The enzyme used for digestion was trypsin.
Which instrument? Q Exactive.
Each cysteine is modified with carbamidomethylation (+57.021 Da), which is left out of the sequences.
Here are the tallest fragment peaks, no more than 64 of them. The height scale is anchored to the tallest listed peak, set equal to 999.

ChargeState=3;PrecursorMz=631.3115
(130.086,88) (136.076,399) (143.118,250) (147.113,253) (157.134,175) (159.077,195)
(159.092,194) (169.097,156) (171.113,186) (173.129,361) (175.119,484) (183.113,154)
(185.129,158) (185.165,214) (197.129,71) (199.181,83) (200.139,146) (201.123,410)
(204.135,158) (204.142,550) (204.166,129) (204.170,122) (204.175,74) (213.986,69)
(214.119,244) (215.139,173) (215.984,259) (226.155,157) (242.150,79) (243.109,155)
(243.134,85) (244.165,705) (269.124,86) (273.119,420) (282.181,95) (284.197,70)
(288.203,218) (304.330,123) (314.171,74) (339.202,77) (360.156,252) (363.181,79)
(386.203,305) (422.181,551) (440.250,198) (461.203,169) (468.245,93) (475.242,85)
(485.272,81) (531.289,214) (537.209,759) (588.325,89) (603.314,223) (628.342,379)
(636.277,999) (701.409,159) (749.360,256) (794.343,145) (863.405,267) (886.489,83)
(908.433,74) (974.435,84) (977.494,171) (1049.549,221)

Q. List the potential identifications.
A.
1. TGNLVSLSEQNLVDCSR	almost certain

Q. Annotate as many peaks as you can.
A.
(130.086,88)[?] (136.076,399)[?] (143.118,250)[?] (147.113,253)[?] (157.134,175)[?] (159.077,195)[b2]
(159.092,194)[?] (169.097,156)[?] (171.113,186)[?] (173.129,361)[?] (175.119,484)[y1] (183.113,154)[?]
(185.129,158)[?] (185.165,214)[?] (197.129,71)[?] (199.181,83)[?] (200.139,146)[?] (201.123,410)[?]
(204.135,158)[?] (204.142,550)[?] (204.166,129)[?] (204.170,122)[?] (204.175,74)[?] (213.986,69)[?]
(214.119,244)[?] (215.139,173)[?] (215.984,259)[?] (226.155,157)[?] (242.150,79)[?] (243.109,155)[?]
(243.134,85)[?] (244.165,705)[?] (269.124,86)[?] (273.119,420)[b3] (282.181,95)[?] (284.197,70)[?]
(288.203,218)[?] (304.330,123)[?] (314.171,74)[?] (339.202,77)[?] (360.156,252)[?] (363.181,79)[?]
(386.203,305)[b4] (422.181,551)[y3] (440.250,198)[?] (461.203,169)[?] (468.245,93)[b5-NH3] (475.242,85)[?]
(485.272,81)[b5] (531.289,214)[?] (537.209,759)[y4] (588.325,89)[?] (603.314,223)[?] (628.342,379)[?]
(636.277,999)[y5] (701.409,159)[?] (749.360,256)[y6] (794.343,145)[?] (863.405,267)[y7] (886.489,83)[?]
(908.433,74)[?] (974.435,84)[y8-NH3] (977.494,171)[?] (1049.549,221)[?]

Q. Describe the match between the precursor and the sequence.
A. The theoretical value, m/z 631.3108, yields a relative error of +1.1 ppm.